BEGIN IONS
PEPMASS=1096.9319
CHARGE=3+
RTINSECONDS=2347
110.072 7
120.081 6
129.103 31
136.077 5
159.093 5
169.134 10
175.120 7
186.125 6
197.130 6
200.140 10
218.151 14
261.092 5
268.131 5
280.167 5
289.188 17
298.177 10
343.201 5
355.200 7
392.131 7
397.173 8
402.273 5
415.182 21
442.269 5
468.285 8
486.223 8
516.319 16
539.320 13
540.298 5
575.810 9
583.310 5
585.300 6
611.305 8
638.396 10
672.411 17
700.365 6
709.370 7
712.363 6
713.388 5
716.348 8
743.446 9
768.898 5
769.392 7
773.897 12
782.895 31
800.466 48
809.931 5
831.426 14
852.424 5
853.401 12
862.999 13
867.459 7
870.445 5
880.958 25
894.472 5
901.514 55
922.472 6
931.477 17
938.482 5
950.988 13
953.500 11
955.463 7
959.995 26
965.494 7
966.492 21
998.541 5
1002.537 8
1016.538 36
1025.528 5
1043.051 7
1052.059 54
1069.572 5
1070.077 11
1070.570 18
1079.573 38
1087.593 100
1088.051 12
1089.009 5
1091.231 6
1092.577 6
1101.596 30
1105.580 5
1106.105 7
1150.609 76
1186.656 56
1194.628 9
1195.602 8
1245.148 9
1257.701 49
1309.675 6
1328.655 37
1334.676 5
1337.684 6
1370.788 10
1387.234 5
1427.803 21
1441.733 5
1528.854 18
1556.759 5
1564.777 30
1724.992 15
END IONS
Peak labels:
  110.072 immonium H
  159.093 immonium W
  169.134 internal PV-CO
  186.125 b2
  197.130 internal PV
  200.140 y2-H2O
  218.151 y2
  280.167 internal PVT-H2O
  289.188 y3
  298.177 internal PVT
  343.201 internal TGLA
  355.200 internal PVTG
  402.273 y4
  415.182 internal PSTE
  468.285 internal PVTGL
  486.223 b5
  516.319 y5
  539.320 internal PVTGLA
  575.810 b11^2
  585.300 b6
  611.305 internal PSTEPV
  672.411 y7
  709.370 b14-H2O^2
  716.348 b7
  743.446 y8
  773.897 b15-H2O^2
  782.895 b15^2
  800.466 y9
  831.426 b16^2
  853.401 b8
  862.999 y18^2
  880.958 b17^2
  901.514 y10
  922.472 b18-H2O^2
  931.477 b18^2
  950.988 b19-H2O^2
  959.995 b19^2
  966.492 b9
  1016.538 b20^2
  1043.051 b21-H2O^2
  1052.059 b21^2
  1069.572 y11-H2O
  1070.077 y22^2
  1070.570 y11-NH3
  1079.573 b10
  1087.593 y11
  1091.231 prec-NH3^3
  1092.577 b22-H2O^2
  1101.596 b22^2
  1105.580 y23^2
  1150.609 b11
  1186.656 y12
  1194.628 b23^2
  1245.148 b24^2
  1257.701 y13
  1334.676 b13
  1337.684 b27^2
  1370.788 y14
  1387.234 b28^2
  1427.803 y15
  1528.854 y16
  1564.777 b15
  1724.992 y18
Best candidate: GKGENVMHLLAPSTEPVTGLAVWTGAGVNIAKA
Probability: 99%
PTMs: none
Calculated monoisotopic mass: 3287.7336 Da
Mass error: +12.2 ppm
Share of listed intensity explained: 80%
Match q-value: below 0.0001
Protein match: Menaquinone reductase, molybdopterin-binding-like subunit (qrcB, Q72E84)
Position in protein: 659-691
Species: Nitratidesulfovibrio vulgaris
Residues the ladder does not order: G1-K2, G3-N5, P12-S13, T14-E15, K32-A33

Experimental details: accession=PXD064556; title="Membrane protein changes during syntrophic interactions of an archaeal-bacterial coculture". Species listed for the study: Nitratidesulfovibrio vulgaris str. Hildenborough and Methanococcus maripaludis S2. Proteolysis was carried out with trypsin. The instrument was Orbitrap Exploris 480, and the fragmentation method was HCD.